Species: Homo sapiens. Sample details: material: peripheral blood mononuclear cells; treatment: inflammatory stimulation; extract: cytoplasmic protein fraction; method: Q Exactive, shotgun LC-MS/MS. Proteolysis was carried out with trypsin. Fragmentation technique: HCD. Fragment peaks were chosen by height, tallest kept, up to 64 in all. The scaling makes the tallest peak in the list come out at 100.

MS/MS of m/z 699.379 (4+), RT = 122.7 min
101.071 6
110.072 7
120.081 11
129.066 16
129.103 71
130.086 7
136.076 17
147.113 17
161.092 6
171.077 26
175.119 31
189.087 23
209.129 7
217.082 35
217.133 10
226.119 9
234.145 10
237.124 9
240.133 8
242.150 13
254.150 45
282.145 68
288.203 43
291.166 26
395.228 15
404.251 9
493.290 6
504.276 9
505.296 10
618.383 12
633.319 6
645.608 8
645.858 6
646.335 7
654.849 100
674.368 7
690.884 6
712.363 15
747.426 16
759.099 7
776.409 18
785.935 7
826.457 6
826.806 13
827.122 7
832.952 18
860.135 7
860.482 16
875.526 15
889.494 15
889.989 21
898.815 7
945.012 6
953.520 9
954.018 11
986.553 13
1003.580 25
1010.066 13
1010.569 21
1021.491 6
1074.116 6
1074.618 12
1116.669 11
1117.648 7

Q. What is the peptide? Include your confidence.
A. TDTSDKKLQLIKDYREKVESELR, firm

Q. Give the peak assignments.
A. 101.071 imm(Q), 136.076 imm(Y), 175.119 y_1, 189.087 a_2, 209.129 y_3^2+, 217.082 b_2, 288.203 y_2, 504.276 y_4, 633.319 y_5, 646.335 y_10-17^2+, 654.849 y_10^2+, 712.363 y_11^2+, 776.409 y_12^2+, 826.457 y_20^3+, 832.952 y_13^2+, 860.482 y_7, 889.494 y_14^2+, 889.989 y_14^2+ 13C, 945.012 y_15-17^2+, 953.520 y_15^2+, 954.018 y_15^2+ 13C, 1010.066 y_16^2+, 1010.569 y_16^2+ 13C, 1074.116 y_17^2+, 1074.618 y_17^2+ 13C

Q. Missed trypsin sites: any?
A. 5 missed: after K6, K7, K12, R15 and K17.